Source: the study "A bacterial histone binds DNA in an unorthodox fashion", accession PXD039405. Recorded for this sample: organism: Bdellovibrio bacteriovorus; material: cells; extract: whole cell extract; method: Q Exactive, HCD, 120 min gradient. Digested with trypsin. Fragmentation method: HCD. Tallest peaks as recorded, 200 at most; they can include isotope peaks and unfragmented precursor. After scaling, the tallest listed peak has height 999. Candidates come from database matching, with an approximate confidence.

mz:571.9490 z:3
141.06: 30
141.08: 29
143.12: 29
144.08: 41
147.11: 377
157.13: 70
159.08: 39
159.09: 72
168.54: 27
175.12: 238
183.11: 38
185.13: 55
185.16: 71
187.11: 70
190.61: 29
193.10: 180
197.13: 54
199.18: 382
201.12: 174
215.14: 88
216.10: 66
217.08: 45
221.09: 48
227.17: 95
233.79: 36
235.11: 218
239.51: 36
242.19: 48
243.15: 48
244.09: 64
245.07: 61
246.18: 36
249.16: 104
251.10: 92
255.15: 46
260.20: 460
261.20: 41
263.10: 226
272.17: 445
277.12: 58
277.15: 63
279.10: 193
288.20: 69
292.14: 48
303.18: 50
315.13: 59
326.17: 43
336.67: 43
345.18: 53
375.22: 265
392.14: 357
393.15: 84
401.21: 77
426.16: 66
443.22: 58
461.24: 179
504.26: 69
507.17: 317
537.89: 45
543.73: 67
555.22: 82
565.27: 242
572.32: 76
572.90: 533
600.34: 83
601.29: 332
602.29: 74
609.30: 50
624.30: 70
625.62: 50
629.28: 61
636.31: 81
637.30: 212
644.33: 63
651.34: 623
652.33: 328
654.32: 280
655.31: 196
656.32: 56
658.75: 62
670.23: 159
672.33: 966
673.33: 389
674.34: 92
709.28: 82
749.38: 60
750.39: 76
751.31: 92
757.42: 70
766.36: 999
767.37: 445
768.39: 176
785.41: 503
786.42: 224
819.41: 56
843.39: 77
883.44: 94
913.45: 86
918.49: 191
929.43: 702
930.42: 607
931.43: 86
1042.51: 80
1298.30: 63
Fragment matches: int TG-H2O = 141.06; y1 = 147.11; int AL-CO = 157.13; int TG = 159.08; int AL = 185.13; int NE-CO = 216.10; int ED-CO = 217.08; int DF-CO = 235.11; y2-H2O = 242.19; b2 = 243.15; int NE = 244.09; int ED = 245.07; int LY-CO = 249.16; int YD-CO = 251.10; y2 = 260.20; y2 M+1 = 261.20; int DF = 263.10; int FE = 277.12; int LY = 277.15; int YD = 279.10; b6-H2O(2+) = 292.14; int NEA = 315.13; y5(2+) = 326.17; b7(2+) = 336.67; y3 = 375.22; int DFE = 392.14; int DFE M+1 = 393.15; b4 = 443.22; y4 = 504.26; int DFED = 507.17; b6 = 601.29; b6 M+1 = 602.29; y11(2+) = 636.31; a7 = 644.33; y5 = 651.34; b7-H2O = 654.32; b7-NH3 = 655.31; b7-NH3 M+1 = 656.32; b7 = 672.33; b7 M+1 = 673.33; b7 M+2 = 674.34; a8 = 757.42; y6 = 766.36; y6 M+1 = 767.37; b8-NH3 = 768.39; b8 = 785.41; b8 M+1 = 786.42; y7 = 929.43; y7 M+1 = 930.42; y7 M+2 = 931.43; y8 = 1042.51
What it could be:
- KNEATGALYDFEDIK | 99%
Modifications: none; Elemental formula: C76H116N18O27; Calculated monoisotopic mass: 1712.8257 Da; Mass error: -0.3 ppm; Bond coverage: 11 of 14; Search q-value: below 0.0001; Protein: protein-glutamate O-methyltransferase (cheR, Q6MHS2); Species: Bdellovibrio bacteriovorus; Neutral mass: 1712.825 Da